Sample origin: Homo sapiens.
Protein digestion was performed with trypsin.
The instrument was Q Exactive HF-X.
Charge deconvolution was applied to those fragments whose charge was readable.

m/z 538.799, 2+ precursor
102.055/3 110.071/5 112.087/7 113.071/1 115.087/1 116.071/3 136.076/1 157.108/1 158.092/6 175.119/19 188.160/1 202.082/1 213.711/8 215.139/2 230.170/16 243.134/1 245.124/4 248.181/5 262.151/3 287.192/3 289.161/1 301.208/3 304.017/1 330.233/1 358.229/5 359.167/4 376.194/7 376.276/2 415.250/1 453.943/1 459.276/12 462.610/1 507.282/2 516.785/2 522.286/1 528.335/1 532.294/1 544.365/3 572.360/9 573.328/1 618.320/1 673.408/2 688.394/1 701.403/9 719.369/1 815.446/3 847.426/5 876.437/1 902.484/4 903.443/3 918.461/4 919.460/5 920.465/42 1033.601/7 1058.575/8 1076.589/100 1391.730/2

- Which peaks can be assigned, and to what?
  175.12 [y1] | 262.15 [y2] | 376.19 [y3] | 618.32 [y5] | 719.37 [y6] | 287.19 [b1] | 358.23 [b2] | 459.28 [b3] | 572.36 [b4] | 701.40 [b5] | 815.45 [b6] | 902.48 [b7] | 157.11 [y1-H2O] | 158.09 [y1-NH3] | 245.12 [y2-NH3] | 359.17 [y3-NH3] | 330.23 [a2] | 544.37 [a4] | 673.41 [a5] | 1076.59 [prec] | 102.06 [E immonium] | 112.09 [R-NH3 immonium] | 230.17 [whole tag]

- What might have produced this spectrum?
  [TMT6plex]-GATIENSR
Probability correct: 99%

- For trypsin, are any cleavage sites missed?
  No missed cleavages.

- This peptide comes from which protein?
  Keratin, type I cytoskeletal 19 (KRT19, P08727), residues 143 to 150.